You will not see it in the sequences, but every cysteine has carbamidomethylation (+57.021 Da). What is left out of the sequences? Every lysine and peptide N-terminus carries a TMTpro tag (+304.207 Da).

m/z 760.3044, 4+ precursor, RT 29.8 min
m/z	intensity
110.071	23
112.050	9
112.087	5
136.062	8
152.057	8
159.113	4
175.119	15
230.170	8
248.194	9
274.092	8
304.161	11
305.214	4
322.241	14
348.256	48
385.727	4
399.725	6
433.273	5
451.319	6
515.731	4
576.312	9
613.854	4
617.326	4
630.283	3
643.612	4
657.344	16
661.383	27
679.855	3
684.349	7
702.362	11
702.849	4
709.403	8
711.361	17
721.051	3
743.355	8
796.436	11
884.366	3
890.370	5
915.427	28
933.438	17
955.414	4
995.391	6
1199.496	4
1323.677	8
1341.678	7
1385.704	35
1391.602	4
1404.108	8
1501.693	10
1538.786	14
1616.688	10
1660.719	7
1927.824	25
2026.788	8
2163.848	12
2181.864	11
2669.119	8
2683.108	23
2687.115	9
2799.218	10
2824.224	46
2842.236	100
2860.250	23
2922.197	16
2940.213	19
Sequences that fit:
1) QLDHES[+79.9663]DDADREDDERS[+79.9663]QEER (confident, 99%)
Elemental formula: C106[13C]7H179N35[15N]2O57P2
Monoisotopic mass: 3037.1896 Da
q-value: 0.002
Order taken from the database: L2-D3, E5-E15, R16-E19
Marked peaks:
110.071	23	Imm-H
112.050	9	?
112.087	5	Imm-R-NH3
136.062	8	?
152.057	8	?
159.113	4	?
175.119	15	y1+
230.170	8	?
248.194	9	?
274.092	8	?
304.161	11	y2+
305.214	4	whole tag
322.241	14	?
348.256	48	?
385.727	4	?
399.725	6	b4++
433.273	5	b1+
451.319	6	?
515.731	4	y8-H3PO4++
576.312	9	?
613.854	4	?
617.326	4	?
630.283	3	y5-H3PO4+
643.612	4	?
657.344	16	?
661.383	27	b3+
679.855	3	?
684.349	7	?
702.362	11	?
702.849	4	?
709.403	8	?
711.361	17	?
721.051	3	?
743.355	8	?
796.436	11	?
884.366	3	y6+
890.370	5	?
915.427	28	y7-H3PO4+
933.438	17	?
955.414	4	?
995.391	6	y7-H2O+
1199.496	4	?
1323.677	8	?
1341.678	7	?
1385.704	35	?
1391.602	4	?
1404.108	8	?
1501.693	10	?
1538.786	14	?
1616.688	10	y13-H3PO4+
1660.719	7	?
1927.824	25	b14-H3PO4+
2026.788	8	?
2163.848	12	?
2181.864	11	?
2669.119	8	?
2683.108	23	?
2687.115	9	?
2799.218	10	?
2824.224	46	?
2842.236	100	?
2860.250	23	?
2922.197	16	?
2940.213	19	?

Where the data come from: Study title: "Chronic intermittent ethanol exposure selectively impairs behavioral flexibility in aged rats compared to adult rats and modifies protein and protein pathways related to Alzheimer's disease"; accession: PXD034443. The analysed material came from Rattus norvegicus. Experimental condition: material: hippocampus; time: aged (70 weeks old at start); extract: phosphopeptide enrichment; tmt mix: ethanol gavage and water gavage rats; fraction: 11. Enzymatic digestion was performed using trypsin. Instrument = Q Exactive HF.